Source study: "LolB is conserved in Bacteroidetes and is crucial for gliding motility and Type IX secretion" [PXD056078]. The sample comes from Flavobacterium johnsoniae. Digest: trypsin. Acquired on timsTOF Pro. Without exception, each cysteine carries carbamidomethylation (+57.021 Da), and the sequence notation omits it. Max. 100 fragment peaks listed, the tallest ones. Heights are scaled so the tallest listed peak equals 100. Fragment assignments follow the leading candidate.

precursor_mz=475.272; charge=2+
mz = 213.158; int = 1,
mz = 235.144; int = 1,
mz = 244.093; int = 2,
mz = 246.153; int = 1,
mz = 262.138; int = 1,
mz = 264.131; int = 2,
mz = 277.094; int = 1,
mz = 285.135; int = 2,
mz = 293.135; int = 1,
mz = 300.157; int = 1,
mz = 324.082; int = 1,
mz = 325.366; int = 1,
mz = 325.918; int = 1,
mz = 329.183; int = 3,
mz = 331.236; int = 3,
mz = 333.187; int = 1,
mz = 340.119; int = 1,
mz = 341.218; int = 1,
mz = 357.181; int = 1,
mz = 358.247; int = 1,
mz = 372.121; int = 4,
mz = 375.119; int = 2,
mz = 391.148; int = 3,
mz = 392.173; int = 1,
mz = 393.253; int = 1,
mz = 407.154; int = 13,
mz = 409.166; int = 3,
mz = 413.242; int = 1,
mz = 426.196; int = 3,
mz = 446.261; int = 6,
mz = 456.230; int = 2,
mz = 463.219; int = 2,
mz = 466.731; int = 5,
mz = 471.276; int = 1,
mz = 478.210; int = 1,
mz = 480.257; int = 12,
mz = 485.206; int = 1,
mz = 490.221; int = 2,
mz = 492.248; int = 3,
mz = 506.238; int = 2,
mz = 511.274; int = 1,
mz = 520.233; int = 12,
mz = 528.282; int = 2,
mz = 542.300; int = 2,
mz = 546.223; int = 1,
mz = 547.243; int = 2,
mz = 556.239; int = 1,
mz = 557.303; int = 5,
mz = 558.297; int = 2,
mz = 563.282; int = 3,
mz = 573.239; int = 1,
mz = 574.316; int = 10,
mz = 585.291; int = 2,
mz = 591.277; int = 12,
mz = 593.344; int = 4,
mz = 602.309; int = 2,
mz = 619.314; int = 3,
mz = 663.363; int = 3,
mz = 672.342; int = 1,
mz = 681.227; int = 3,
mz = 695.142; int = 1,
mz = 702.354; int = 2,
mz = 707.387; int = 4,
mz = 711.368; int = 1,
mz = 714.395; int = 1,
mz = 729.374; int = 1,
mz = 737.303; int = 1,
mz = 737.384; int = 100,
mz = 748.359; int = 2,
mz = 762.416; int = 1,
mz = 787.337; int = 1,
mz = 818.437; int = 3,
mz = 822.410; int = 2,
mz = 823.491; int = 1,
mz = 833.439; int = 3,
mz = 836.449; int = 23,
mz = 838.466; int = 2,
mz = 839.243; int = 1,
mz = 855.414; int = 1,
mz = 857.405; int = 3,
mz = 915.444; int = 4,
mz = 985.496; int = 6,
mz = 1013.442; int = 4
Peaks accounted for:
  331.236 y3 +LAK
  446.261 y4 +D
  574.316 y5 +Q
  737.384 y6 +Y
  836.449 y7 +V
  213.158 b2 +IV
  619.314 b5 +YQD
  557.303 y5-NH3
  818.437 y7-H2O
  714.395 b6-H2O
  244.093 internal QD
  300.157 internal DLA
  407.154 internal YQD
Candidate peptides: {"IVYQDLAK": "99%"}
Modified residues: none; Monoisotopic mass: 948.5280 Da; Intensity explained: 51%; Backbone bonds with an ion: 5 of 7; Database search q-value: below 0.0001; Protein match: 2,3-bisphosphoglycerate-independent phosphoglycerate mutase (gpmI, A5FJ26); Taxon: Flavobacterium johnsoniae; Order not shown by the fragments: L6-K8